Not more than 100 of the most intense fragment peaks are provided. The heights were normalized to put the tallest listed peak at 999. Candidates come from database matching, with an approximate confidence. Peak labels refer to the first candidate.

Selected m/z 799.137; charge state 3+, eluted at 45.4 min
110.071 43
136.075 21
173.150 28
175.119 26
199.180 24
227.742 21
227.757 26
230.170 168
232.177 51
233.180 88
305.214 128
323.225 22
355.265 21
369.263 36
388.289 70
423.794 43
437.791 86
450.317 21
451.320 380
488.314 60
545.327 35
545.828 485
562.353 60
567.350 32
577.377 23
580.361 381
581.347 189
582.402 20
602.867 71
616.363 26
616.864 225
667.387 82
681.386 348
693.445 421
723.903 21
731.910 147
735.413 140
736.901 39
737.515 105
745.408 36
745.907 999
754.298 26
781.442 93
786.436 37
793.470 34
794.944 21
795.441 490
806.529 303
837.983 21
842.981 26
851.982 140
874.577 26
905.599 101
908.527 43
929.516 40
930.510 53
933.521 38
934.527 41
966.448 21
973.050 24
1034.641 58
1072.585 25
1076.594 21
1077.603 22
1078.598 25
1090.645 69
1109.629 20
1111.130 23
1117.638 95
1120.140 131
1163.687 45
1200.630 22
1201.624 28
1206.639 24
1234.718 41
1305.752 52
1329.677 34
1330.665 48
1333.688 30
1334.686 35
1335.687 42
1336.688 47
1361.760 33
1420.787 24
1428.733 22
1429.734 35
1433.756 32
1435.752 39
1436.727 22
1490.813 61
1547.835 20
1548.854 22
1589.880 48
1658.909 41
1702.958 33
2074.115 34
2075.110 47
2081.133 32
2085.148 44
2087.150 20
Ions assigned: {"y1 +K[TMTpro]": 451.32, "y2 +E": 580.36, "y3 +L": 693.45, "y4 +L": 806.53, "y5 +V": 905.60, "y6 +E": 1034.64, "y7 +E": 1163.69, "y8 +A": 1234.72, "y9 +A": 1305.75, "y10 +D": 1420.79, "b1 +[TMTpro]-K[TMTpro]": 737.52, "b1++": 369.26, "b2 +H": 874.58, "b2++": 437.79, "b3++ +T": 488.31, "b4 +D": 1090.65, "b4++": 545.83, "b5++ +A": 581.35, "b6++ +A": 616.86, "b7 +E": 1361.76, "b7++": 681.39, "b8 +E": 1490.81, "b8++": 745.91, "b9 +V": 1589.88, "b9++": 795.44, "b10 +L": 1702.96, "b10++": 851.98, "b11++ +L": 908.53, "b12++ +E": 973.05, "y2-H2O": 562.35, "b8-H2O++": 736.90, "b9-H2O++": 786.44, "b10-H2O++": 842.98, "imm. H": 110.07, "cleaved tag": 305.21}
What it could be:
#1 [TMTpro]-K[TMTpro]HTDAAEEVLLEK[TMTpro] [0.99]
Chemical formula: C88[13C]21H182N20[15N]6O32
Theoretical neutral mass: 2394.3940 Da
Intensity explained: 67%
Bond coverage: 12 of 12
Peptide ends: one end was not made by the enzyme
Order not shown by the fragments: none

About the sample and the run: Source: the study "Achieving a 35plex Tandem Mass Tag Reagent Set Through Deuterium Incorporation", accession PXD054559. The biological material was derived from Homo sapiens. The sample: material: cells. Cleaved with trypsin. Fragmentation by HCD.